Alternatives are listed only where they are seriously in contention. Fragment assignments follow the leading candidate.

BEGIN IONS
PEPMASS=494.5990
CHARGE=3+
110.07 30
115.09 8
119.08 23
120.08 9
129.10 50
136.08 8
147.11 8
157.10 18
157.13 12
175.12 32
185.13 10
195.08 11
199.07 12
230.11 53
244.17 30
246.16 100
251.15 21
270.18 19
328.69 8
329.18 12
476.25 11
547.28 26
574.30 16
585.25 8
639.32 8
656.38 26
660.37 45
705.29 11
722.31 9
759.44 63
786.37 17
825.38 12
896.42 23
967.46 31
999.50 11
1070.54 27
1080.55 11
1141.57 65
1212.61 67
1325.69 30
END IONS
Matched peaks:
mz,ion
129.10,a2
157.10,b2
157.13,int. LA-CO
175.12,y1
185.13,int. LA
246.16,y2
270.18,b3
574.30,y6
786.37,y8
999.50,y10
1070.54,y11
1141.57,y12
1212.61,y13
1325.69,y14
Suggested sequence: GVLAAAGRPDAAADAR (confidence 0.99)
Modifications: none
Elemental formula: C61H104N22O21
Explained intensity: 48%
Bond coverage: 9 of 15
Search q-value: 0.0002
Protein match: Phosphotransferase enzyme family protein (SRIMR7_08490, A0ABY3YVW7)
Neutral mass: 1480.775 Da
Order taken from the database: G1-V2, G7-R8, P9-D10, A11-D14

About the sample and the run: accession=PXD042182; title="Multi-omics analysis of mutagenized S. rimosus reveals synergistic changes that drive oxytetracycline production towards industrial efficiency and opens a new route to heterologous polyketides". This one is from Streptomyces rimosus subsp. rimosus. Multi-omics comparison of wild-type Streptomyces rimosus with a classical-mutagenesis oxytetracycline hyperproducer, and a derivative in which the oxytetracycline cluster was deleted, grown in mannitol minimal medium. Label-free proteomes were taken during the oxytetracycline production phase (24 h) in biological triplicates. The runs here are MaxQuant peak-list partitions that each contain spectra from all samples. Proteolytic enzyme: trypsin. MS used: Q Exactive HF. Fragment m/z values are singly charged equivalents where a charge could be assigned, and as recorded otherwise.